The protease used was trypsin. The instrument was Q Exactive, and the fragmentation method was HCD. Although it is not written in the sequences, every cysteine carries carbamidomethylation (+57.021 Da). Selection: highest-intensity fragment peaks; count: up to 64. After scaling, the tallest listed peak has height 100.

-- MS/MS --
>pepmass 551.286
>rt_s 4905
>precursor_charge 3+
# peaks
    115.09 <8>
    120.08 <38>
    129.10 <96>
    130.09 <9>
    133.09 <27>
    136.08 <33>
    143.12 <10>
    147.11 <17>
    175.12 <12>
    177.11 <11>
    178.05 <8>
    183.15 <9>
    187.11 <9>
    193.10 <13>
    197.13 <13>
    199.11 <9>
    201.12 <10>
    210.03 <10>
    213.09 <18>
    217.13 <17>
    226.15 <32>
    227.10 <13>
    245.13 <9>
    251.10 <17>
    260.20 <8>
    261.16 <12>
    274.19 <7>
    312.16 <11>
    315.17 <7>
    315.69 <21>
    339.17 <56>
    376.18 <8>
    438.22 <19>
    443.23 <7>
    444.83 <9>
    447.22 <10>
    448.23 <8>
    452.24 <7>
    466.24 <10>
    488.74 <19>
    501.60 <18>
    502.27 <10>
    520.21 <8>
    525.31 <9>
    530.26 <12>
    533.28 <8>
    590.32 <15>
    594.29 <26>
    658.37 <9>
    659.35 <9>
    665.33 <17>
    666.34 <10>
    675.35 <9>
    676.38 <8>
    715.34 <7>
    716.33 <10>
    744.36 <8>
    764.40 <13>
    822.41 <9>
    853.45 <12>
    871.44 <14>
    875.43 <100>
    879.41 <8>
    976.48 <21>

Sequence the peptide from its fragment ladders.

Precursor m/z = 551.286, charge = 3+, neutral mass = 1650.836 Da.

Stepping through the y ions from the C-terminus, beginning from water plus a proton (19.018):
y1 147.11: +128.09 = K
y? 261.16: +114.05 = a mass that would fit N, or G + G
y? 376.18: +115.02 = D
y? 447.22: +71.04 = A
y? 594.29: +147.07 = F
y? 665.33: +71.04 = A
y? 764.40: +99.07 = V
y? 879.41: +115.01 = D
y? 976.48: +97.07 = P
Gap from the last y ion to MH+: 675.36 = a gap of unknown composition

b ladder, read from the N-terminal end, beginning with a proton (1.007):
b? 466.24: +465.23 = a gap of unknown composition
b? 676.38: +210.14 = possibly L/I + P (order not shown)

The steps fix <465.23><210.14>PDVAFAD<114.05>K, where a mass stands for residues that they leave open.

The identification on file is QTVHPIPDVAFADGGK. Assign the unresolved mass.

465.23 = QTVH (calculated 465.234)
210.14 = PI (calculated 210.137)
114.05 = GG (calculated 114.043)
The peptide's calculated mass is 1650.837 Da.

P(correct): 99%
What each peak is: y1-H2O (129.10) | imm. F (120.08) | y6 (594.29) | y10 (976.48) | y10(2+) (488.74) | b2-NH3 (213.09) | y7 (665.33) | y1 (147.11) | b8-NH3 (871.44) | y8 (764.40) | internal PDVAF (530.26) | y3 (261.16) | b3-NH3 (312.16) | b4 (466.24) | y5 (447.22) | y1-NH3 (130.09) | y2-NH3 (187.11) | b6-NH3 (659.35) | b6-H2O (658.37) | b6 (676.38) | y4 (376.18) | y9 (879.41) | b15-H2O(2+) (744.36) | b4-H2O (448.23)